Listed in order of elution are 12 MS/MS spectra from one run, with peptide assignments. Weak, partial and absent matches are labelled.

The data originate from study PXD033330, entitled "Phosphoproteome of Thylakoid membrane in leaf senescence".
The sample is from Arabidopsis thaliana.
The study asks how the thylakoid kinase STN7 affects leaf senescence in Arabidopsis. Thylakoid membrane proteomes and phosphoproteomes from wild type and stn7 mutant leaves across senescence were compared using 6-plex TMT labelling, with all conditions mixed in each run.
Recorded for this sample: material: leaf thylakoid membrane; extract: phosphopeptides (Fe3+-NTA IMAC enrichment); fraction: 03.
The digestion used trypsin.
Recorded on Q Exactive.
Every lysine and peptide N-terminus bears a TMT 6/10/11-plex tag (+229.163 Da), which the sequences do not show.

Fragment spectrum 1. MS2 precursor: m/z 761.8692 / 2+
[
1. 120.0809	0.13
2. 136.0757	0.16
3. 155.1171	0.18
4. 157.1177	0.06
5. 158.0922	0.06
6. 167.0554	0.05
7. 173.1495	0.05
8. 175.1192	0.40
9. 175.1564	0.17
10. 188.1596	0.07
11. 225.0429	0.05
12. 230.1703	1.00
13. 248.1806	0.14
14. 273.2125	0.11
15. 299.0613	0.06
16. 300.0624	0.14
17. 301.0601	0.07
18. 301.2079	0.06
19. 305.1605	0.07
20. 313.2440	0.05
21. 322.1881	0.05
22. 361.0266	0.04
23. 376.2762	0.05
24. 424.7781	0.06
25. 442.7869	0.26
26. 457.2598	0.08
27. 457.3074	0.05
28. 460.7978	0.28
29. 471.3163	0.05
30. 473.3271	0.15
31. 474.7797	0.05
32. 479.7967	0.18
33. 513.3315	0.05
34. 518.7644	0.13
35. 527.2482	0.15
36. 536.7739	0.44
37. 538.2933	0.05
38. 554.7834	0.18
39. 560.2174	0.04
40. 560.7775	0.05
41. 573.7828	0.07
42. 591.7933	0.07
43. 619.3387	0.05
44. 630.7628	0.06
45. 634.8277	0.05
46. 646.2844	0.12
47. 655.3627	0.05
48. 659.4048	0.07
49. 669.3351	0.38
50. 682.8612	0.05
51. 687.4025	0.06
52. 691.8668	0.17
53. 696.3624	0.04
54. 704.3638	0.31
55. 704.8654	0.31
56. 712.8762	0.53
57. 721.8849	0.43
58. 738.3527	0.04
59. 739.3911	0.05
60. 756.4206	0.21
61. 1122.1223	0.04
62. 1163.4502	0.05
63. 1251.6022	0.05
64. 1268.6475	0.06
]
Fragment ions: 175.1192 y1 | 322.1881 y2 | 669.3351 y5 | 301.2079 b1 | 457.3074 b2 | 687.4025 b4 | 158.0922 y1-NH3 | 305.1605 y2-NH3 | 738.3527 y6-H3PO4 | 756.4206 b5-H3PO4 | 273.2125 a1 | 659.4048 a4 | 712.8762 parent-H3PO4 2+ | 120.0809 Imm-F | 136.0757 Imm-Y | 230.1703 intact tag
Proposed sequence: ARTES[Phospho]PSYFR, probability 99%

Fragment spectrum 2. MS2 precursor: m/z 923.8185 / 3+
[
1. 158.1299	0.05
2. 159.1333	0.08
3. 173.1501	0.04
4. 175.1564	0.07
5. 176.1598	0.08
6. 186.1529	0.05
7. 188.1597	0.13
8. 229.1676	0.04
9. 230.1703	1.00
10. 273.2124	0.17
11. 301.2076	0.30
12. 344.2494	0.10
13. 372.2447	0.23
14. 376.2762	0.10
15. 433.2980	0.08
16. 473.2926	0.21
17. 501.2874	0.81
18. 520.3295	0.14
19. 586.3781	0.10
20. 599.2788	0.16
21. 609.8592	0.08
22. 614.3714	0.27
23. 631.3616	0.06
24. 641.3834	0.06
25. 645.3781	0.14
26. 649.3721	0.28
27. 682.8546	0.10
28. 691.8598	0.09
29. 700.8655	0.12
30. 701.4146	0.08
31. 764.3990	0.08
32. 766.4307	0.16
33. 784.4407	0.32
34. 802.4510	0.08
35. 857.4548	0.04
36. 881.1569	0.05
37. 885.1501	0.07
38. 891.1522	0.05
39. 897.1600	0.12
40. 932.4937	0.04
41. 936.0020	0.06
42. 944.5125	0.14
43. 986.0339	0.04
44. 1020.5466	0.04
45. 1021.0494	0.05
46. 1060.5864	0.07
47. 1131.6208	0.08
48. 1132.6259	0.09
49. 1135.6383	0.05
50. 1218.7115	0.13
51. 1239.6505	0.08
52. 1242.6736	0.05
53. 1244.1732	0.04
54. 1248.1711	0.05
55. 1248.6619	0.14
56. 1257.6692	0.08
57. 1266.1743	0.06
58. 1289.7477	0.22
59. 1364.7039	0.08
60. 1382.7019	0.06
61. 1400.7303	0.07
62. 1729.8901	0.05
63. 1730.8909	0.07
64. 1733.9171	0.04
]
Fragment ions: 376.2762 y1 | 433.2980 y2 | 520.3295 y3 | 649.3721 y4 | 764.3990 y5 | 1218.7115 y7 | 609.8592 y7 2+ | 1289.7477 y8 | 645.3781 y8 2+ | 944.5125 y13 2+ | 301.2076 b1 | 372.2447 b2 | 501.2874 b3 | 614.3714 b4 | 631.3616 y4-H2O | 936.0020 y13-NH3 2+ | 986.0339 y14-H3PO4 2+ | 784.4407 b6-H3PO4 | 1382.7019 b11-H3PO4 | 691.8598 b11-H3PO4 2+ | 273.2124 a1 | 344.2494 a2 | 473.2926 a3 | 586.3781 a4 | 891.1522 parent-H3PO4 3+ | 599.2788 internal-PERTD | 641.3834 internal-DAPK | 230.1703 intact tag
Proposed sequence: AAEIST[Phospho]PERTDAPKDESGK, probability 95% / AAEISTPERT[Phospho]DAPKDESGK, probability 5%

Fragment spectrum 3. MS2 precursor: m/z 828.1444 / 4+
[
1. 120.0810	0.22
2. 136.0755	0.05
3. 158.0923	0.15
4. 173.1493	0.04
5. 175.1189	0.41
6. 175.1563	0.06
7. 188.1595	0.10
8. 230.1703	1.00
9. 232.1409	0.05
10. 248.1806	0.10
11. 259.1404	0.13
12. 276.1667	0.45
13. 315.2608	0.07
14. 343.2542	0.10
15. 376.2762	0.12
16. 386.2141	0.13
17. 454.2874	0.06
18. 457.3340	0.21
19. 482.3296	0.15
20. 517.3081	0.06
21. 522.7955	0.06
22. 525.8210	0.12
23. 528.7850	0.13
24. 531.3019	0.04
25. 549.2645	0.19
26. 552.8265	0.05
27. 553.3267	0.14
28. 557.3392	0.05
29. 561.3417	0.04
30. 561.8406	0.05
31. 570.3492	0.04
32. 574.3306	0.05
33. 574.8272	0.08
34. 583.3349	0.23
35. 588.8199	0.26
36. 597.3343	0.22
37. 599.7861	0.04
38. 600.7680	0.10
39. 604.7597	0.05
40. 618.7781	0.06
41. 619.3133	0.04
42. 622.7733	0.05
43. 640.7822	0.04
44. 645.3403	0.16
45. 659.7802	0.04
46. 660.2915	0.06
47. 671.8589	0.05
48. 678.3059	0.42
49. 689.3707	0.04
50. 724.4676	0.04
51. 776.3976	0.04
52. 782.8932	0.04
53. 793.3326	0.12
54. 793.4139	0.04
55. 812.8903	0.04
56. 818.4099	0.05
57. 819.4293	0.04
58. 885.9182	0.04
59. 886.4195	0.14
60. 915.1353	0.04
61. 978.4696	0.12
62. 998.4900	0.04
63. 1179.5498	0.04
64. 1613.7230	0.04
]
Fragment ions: 175.1189 y1 | 276.1667 y2 | 549.2645 y5 | 678.3059 y6 | 793.3326 y7 | 619.3133 y9 2+ | 885.9182 y14 2+ | 343.2542 b1 | 724.4676 b5 | 158.0923 y1-NH3 | 259.1404 y2-NH3 | 660.2915 y6-H2O | 482.3296 b2-NH3 | 597.3343 b9-H3PO4 2+ | 315.2608 a1 | 689.3707 internal-ESKD | 120.0810 Imm-F | 230.1703 intact tag
Proposed sequence: IRPAGS[Phospho]REDM[Oxidation]TFGAEESKDESGETR, probability 85%

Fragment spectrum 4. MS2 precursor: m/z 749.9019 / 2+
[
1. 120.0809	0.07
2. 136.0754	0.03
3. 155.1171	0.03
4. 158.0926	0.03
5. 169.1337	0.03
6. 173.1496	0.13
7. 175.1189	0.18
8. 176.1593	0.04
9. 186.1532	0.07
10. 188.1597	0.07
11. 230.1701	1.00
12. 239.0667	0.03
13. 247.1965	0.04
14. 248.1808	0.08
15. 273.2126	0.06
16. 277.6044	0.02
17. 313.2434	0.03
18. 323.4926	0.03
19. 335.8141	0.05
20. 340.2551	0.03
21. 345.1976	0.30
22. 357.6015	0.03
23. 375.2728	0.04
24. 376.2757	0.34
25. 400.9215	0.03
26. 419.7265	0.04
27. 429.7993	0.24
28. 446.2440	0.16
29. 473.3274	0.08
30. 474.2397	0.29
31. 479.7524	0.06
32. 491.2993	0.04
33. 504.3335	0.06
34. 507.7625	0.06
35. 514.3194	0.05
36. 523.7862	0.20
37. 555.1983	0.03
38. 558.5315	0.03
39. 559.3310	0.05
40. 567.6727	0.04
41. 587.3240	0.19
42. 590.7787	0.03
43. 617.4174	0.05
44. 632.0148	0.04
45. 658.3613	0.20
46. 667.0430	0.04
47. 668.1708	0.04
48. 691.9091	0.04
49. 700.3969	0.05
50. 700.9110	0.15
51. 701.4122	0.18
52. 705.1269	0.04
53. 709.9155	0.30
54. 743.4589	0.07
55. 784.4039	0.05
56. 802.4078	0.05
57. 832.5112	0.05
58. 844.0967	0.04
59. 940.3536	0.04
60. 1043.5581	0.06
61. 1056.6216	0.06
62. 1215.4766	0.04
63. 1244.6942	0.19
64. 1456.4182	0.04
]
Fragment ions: 376.2757 y1 | 504.3335 y2 | 617.4174 y3 | 345.1976 b1 | 474.2397 b2 | 587.3240 b3 | 658.3613 b4 | 743.4589 y5-H3PO4 | 1056.6216 y8-H3PO4 | 446.2440 a2 | 559.3310 a3 | 700.9110 parent-H3PO4 2+ | 230.1701 intact tag | 701.4122 parent-H3PO4 2+ isotope
Proposed sequence: DELAGS[Phospho]IQK, probability 99%

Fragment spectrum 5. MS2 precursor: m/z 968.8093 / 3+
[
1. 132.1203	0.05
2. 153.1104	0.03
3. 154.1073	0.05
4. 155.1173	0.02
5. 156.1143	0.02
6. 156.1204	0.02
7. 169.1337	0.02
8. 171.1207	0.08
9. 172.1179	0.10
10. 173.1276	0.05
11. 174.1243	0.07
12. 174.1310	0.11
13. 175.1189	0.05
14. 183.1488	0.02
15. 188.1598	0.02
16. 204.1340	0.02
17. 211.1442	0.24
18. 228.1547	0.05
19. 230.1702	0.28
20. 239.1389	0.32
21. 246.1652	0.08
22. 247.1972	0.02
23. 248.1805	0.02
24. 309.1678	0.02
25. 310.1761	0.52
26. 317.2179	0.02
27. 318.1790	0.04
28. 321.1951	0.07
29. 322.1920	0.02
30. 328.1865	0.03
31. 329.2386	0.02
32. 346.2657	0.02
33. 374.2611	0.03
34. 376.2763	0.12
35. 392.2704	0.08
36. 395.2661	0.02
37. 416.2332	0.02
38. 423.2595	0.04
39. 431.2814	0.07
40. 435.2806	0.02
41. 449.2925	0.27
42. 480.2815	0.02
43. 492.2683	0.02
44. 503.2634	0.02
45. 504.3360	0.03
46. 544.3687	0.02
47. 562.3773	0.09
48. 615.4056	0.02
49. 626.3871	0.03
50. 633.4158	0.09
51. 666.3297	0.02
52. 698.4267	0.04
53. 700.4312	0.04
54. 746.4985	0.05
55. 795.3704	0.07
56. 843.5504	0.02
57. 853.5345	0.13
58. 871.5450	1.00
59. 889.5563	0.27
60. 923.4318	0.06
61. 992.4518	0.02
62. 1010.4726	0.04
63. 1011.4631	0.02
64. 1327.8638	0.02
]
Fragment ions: 376.2763 y1 | 504.3360 y2 | 416.2332 b2 | 503.2634 b3 | 666.3297 b4 | 795.3704 b5 | 923.4318 b6 | 1010.4726 b7 | 992.4518 b7-H2O | 230.1702 intact tag
Proposed sequence: GESYEQSPITGGGSIGEGGINT[Phospho]QK, probability 55% / GESYEQSPITGGGS[Phospho]IGEGGINTQK, probability 15% / GESYEQSPIT[Phospho]GGGSIGEGGINTQK, probability 10% / GESYEQS[Phospho]PITGGGSIGEGGINTQK, probability 5%

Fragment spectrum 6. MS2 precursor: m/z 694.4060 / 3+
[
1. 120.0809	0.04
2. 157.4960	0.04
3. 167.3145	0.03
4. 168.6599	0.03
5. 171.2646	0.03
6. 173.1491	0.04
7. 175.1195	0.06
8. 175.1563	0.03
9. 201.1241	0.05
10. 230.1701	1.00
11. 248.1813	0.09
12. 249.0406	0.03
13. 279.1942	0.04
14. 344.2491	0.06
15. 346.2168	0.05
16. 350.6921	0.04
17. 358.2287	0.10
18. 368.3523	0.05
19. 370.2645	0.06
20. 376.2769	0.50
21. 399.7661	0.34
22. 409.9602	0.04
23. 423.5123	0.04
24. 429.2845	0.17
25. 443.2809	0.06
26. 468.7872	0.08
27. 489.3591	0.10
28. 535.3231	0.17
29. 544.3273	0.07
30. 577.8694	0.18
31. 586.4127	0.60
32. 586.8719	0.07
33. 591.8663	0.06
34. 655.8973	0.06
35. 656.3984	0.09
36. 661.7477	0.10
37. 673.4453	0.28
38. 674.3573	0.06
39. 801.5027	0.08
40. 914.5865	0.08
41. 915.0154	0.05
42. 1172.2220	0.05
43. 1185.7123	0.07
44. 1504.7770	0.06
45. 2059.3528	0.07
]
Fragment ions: 376.2769 y1 | 489.3591 y2 | 586.4127 y3 | 673.4453 y4 | 801.5027 y5 | 914.5865 y6 | 1185.7123 y9 | 358.2287 b1 | 399.7661 b3-H3PO4 2+ | 443.2809 b4-H3PO4 2+ | 535.3231 b6-H3PO4 2+ | 591.8663 b7-H3PO4 2+ | 655.8973 b8-H3PO4 2+ | 661.7477 parent-H3PO4 3+ | 201.1241 internal-SL | 230.1701 intact tag | 656.3984 b8-H3PO4 2+ isotope
Proposed sequence: QKT[Phospho]SPSLQSPLK, probability 90% / QKTS[Phospho]PSLQSPLK, probability 10%

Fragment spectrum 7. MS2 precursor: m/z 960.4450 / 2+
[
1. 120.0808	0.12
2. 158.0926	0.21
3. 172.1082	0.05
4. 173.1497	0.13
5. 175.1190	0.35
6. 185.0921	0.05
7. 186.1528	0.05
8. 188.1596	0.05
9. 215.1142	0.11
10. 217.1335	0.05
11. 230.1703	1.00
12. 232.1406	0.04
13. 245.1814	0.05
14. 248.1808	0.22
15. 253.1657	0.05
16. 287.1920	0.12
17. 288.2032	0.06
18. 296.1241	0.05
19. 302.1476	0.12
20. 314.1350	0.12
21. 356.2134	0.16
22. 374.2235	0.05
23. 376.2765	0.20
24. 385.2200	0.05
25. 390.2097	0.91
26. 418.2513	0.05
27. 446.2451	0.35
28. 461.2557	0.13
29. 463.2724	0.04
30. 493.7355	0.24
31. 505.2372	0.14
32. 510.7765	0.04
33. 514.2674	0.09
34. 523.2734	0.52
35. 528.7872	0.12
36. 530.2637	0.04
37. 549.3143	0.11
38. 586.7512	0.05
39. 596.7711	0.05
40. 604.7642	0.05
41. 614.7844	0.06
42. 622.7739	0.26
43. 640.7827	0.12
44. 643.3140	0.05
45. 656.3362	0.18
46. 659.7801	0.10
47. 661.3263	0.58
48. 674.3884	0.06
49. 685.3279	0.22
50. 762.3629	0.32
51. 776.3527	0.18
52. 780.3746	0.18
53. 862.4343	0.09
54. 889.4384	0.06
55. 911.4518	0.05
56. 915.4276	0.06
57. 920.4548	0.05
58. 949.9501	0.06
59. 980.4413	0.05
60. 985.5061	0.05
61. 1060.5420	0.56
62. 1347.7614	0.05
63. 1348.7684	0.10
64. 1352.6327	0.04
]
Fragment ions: 175.1190 y1 | 232.1406 y2 | 549.3143 y5 | 862.4343 y8 | 1060.5420 y10 | 287.1920 b1 | 374.2235 b2 | 158.0926 y1-NH3 | 215.1142 y2-NH3 | 661.3263 y6-NH3 | 356.2134 b2-H2O | 762.3629 b6-H3PO4 | 911.4518 parent-H3PO4 2+ | 296.1241 internal-DPT-H2O | 314.1350 internal-DPT | 120.0808 Imm-F | 230.1703 intact tag
Proposed sequence: GSFS[Phospho]GDPTPSEIGFGR, probability 75% / GS[Phospho]FSGDPTPSEIGFGR, probability 10%

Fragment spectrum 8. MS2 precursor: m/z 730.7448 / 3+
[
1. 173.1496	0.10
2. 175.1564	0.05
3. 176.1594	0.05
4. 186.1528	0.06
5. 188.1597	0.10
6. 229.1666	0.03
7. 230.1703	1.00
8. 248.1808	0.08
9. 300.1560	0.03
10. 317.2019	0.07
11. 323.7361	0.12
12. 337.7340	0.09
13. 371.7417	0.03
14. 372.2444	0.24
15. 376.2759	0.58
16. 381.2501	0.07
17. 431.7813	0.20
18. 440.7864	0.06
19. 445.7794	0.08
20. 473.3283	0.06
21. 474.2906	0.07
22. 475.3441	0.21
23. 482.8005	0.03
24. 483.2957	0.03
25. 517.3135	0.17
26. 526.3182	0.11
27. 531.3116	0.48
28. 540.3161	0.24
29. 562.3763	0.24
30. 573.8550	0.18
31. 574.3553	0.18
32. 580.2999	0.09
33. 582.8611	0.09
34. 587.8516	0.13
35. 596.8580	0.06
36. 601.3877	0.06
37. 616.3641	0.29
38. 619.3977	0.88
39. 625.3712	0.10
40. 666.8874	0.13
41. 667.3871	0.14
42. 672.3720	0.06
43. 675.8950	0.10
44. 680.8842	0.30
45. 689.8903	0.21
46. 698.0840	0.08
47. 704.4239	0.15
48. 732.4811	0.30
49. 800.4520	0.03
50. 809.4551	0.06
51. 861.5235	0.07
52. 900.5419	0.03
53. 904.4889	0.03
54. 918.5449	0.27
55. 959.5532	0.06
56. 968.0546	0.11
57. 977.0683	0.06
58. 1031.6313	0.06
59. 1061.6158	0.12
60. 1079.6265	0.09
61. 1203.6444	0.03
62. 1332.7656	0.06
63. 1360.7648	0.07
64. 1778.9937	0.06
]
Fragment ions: 376.2759 y1 | 475.3441 y2 | 562.3763 y3 | 619.3977 y4 | 732.4811 y5 | 861.5235 y6 | 918.5449 y7 | 1031.6313 y8 | 317.2019 b1 | 337.7340 b2 2+ | 580.2999 b6 2+ | 601.3877 y4-H2O | 900.5419 y7-H2O | 372.2444 b3-H3PO4 2+ | 445.7794 b4-H3PO4 2+ | 474.2906 b5-H3PO4 2+ | 1061.6158 b6-H3PO4 | 531.3116 b6-H3PO4 2+ | 587.8516 b7-H3PO4 2+ | 616.3641 b8-H3PO4 2+ | 1360.7648 b9-H3PO4 | 680.8842 b9-H3PO4 2+ | 809.4551 b12-H3PO4 2+ | 698.0840 parent-H3PO4 3+ | 300.1560 internal-LGE | 230.1703 intact tag
Proposed sequence: SKS[Phospho]FGNLGEIGSVK, probability 98%

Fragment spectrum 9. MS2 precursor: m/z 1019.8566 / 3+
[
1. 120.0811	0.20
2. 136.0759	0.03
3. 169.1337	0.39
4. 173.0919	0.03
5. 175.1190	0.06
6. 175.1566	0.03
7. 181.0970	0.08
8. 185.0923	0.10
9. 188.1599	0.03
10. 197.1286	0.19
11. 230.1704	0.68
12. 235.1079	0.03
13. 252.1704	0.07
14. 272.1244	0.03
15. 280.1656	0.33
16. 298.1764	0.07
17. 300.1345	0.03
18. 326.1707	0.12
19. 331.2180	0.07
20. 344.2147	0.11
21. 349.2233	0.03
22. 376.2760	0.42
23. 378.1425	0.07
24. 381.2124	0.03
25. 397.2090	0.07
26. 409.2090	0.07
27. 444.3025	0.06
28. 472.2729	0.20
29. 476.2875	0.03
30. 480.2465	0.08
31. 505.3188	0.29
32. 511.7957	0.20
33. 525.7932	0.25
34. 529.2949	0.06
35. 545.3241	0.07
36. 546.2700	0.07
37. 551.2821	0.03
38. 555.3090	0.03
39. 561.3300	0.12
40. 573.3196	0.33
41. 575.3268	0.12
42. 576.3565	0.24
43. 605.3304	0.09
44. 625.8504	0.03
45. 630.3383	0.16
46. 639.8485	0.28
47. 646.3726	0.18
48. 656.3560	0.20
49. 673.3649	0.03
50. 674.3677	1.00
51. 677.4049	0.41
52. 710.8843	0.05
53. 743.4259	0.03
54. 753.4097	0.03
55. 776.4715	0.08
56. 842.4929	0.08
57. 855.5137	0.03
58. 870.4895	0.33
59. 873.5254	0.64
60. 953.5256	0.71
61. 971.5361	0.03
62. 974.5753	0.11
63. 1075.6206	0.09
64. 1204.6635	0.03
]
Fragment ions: 376.2760 y1 | 505.3188 y2 | 576.3565 y3 | 677.4049 y4 | 776.4715 y5 | 873.5254 y6 | 974.5753 y7 | 1075.6206 y8 | 1204.6635 y9 | 344.2147 b1 | 472.2729 b2 | 573.3196 b3 | 674.3677 b4 | 870.4895 b6 | 280.1656 y3-NH3 2+ | 855.5137 y6-H2O | 555.3090 b3-H2O | 656.3560 b4-H2O | 753.4097 b5-H2O | 953.5256 b7-H3PO4 | 545.3241 a3 | 646.3726 a4 | 842.4929 a6 | 169.1337 internal-PV-CO | 173.0919 internal-TA | 197.1286 internal-PV | 235.1079 internal-FS | 272.1244 internal-EAA | 298.1764 internal-TPV | 326.1707 internal-PVE | 378.1425 internal-PVT[Phospho] | 397.2090 internal-PVEA | 120.0811 Imm-F | 230.1704 intact tag
Proposed sequence: NQTTPVT[Phospho]PVEAAFSTETTPVTAEK, probability 99%

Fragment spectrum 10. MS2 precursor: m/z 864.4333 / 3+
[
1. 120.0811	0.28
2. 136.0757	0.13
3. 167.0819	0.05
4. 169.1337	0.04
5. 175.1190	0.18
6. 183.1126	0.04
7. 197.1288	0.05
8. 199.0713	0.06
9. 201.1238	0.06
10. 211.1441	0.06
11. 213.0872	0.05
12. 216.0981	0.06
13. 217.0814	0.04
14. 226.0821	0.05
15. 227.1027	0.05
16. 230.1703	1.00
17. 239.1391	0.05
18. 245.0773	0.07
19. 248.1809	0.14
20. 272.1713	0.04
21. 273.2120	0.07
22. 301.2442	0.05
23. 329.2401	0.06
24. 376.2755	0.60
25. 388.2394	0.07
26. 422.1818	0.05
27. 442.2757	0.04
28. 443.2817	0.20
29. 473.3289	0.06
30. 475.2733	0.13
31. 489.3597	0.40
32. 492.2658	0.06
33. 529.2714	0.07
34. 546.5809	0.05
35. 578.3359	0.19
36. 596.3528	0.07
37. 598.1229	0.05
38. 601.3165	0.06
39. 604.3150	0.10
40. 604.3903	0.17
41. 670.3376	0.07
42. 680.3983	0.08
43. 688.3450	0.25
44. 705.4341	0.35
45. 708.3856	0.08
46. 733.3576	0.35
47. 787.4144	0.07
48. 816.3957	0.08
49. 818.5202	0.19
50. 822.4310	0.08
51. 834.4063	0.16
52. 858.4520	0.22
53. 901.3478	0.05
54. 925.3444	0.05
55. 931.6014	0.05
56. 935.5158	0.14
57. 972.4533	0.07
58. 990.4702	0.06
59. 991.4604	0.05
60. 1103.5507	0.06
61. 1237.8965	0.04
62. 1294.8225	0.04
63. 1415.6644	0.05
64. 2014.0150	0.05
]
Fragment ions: 376.2755 y1 | 489.3597 y2 | 604.3903 y3 | 705.4341 y4 | 818.5202 y5 | 931.6014 y6 | 388.2394 b2 | 475.2733 b3 | 604.3150 b4 | 733.3576 b5 | 834.4063 b6 | 816.3957 b6-H2O | 1103.5507 b9-H3PO4 | 273.2120 a1 | 230.1703 intact tag
Proposed sequence: ASSEETSS[Phospho]IDTNELITDLK, probability 40% / ASSEETS[Phospho]SIDTNELITDLK, probability 40% / ASSEETSSIDT[Phospho]NELITDLK, probability 15%

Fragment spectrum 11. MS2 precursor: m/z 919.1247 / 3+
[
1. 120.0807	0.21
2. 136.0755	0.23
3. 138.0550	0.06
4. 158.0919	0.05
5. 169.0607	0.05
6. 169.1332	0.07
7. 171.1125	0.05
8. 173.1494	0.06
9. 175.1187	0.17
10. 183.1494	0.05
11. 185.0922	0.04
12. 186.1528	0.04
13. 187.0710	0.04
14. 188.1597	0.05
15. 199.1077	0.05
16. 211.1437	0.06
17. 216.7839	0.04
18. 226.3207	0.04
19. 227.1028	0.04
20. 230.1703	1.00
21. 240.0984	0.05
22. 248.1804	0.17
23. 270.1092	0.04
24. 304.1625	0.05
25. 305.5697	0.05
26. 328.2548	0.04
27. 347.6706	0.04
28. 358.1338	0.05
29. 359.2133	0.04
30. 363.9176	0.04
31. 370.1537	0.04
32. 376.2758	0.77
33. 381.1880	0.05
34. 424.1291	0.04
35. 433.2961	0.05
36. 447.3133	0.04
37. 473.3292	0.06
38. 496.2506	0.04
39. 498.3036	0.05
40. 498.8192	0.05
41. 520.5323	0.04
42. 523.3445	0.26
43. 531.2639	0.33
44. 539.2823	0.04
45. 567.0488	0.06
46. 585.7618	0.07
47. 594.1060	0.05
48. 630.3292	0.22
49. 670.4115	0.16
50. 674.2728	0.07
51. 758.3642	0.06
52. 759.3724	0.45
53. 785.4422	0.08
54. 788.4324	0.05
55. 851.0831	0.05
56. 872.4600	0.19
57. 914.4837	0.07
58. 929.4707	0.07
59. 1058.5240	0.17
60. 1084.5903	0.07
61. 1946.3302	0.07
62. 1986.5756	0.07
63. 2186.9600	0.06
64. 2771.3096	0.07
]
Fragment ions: 376.2758 y1 | 523.3445 y2 | 670.4115 y3 | 785.4422 y4 | 914.4837 y5 | 1084.5903 y7 | 359.2133 b1 | 531.2639 b3 | 630.3292 b4 | 759.3724 b5 | 872.4600 b6 | 929.4707 b7 | 1058.5240 b8 | 169.0607 internal-GE-H2O | 171.1125 internal-LG | 187.0710 internal-GE | 358.1338 internal-QGGD | 120.0807 Imm-F | 230.1703 intact tag
Proposed sequence: EGDVELGEQQGGDQGLEDFFK, probability 99%

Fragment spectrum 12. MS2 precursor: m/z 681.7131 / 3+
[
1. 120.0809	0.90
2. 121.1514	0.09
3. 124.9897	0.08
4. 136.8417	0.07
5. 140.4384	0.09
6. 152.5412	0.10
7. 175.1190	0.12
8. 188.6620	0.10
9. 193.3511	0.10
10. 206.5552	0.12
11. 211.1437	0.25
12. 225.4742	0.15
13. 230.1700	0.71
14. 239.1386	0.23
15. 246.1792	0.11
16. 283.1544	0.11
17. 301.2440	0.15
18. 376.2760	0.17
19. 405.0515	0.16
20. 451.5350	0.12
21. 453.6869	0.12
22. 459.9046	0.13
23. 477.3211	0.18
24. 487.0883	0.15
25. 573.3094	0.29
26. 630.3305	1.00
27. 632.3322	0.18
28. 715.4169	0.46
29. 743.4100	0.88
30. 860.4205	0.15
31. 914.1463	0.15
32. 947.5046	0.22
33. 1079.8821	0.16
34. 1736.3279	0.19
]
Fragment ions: 376.2760 y1 | 477.3211 y2 | 573.3094 b3 | 630.3305 b4 | 743.4100 b5 | 947.5046 b7 | 301.2440 a1 | 715.4169 a5 | 120.0809 Imm-F | 230.1700 intact tag
Proposed sequence: VEDGIFGTSGGIGFTK, probability 90%